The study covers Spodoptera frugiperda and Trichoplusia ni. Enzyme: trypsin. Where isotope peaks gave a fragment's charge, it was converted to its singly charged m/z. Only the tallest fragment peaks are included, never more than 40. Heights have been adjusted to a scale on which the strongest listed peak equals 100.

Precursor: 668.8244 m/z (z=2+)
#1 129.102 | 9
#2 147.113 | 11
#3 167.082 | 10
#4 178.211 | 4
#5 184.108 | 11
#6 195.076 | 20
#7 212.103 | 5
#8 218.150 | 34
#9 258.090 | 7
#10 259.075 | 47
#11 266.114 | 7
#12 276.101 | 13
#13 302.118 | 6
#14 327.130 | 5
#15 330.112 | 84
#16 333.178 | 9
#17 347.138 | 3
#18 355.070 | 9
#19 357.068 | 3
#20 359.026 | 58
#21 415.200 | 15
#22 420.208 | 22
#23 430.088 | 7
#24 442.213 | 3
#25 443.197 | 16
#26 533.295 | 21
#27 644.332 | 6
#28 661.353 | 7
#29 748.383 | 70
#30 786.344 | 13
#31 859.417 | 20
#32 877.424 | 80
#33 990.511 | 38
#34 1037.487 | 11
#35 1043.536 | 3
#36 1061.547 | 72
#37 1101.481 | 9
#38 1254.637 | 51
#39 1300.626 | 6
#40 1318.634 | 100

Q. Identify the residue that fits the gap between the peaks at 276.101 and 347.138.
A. The step is 71.037; alanine (A) has residue mass 71.037 and matches it.

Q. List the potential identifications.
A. QM[Oxidation]ALESQLSDAK
Confidence: 0.99

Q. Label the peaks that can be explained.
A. 330.112 b_3-17; 877.424 y_8; 1061.547 y_10; 748.383 y_7; 259.075 b_2-17; 990.511 y_9; 218.150 y_2; 420.208 y_4; 533.295 y_5; 859.417 y_8-18; 443.197 b_4-17; 276.101 b_2; 786.344 b_7-18; 147.113 y_1; 129.102 y_1-18; 333.178 y_3; 1101.481 b_10-18; 661.353 y_6; 258.090 b_2-18; 644.332 y_6-17; 212.103 b_2-64; 347.138 b_3; 1043.536 y_10-18; 442.213 b_4-18